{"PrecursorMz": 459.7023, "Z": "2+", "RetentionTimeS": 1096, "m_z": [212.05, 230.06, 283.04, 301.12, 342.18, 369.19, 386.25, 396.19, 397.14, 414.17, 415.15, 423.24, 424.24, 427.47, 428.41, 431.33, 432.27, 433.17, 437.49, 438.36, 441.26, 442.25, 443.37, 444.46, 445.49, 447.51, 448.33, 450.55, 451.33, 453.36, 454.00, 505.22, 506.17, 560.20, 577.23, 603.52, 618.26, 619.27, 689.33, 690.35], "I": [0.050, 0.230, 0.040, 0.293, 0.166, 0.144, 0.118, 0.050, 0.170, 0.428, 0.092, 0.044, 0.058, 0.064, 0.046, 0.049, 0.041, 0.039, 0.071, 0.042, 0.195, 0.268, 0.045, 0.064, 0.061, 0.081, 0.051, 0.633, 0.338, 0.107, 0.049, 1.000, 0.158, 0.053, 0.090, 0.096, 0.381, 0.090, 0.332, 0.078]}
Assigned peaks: 505.22 y4 | 450.55 precursor-H2O++ | 414.17 b4 | 618.26 y5 | 689.33 y6 | 301.12 b3 | 230.06 b2 | 397.14 b4-NH3 | 342.18 y3 | 506.17 y4 isotope | 415.15 b4 isotope | 577.23 b5 | 619.27 y5 isotope | 690.35 y6 isotope | 560.20 b5-NH3 | 212.05 b2-H2O | 396.19 b4-H2O | 283.04 b3-H2O
Top candidate: DNAIYGEH, very strong
Molecular formula: C39H55N11O15
Calculated mass: 917.3879 Da
Precursor error: +2.3 ppm
Backbone bonds with an ion: 4 of 7
Peptide ends: one end was not made by the enzyme
Order not shown by the fragments: D1-N2, G6-H8

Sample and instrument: Sample conditions: run type: standard; material: synthetic tryptic peptide pool. MS2 spectra: CID, acquired on Orbitrap Fusion ETD. Fragment masses are of low resolution, good to about 0.5 m/z. The sample consists of synthetic peptides.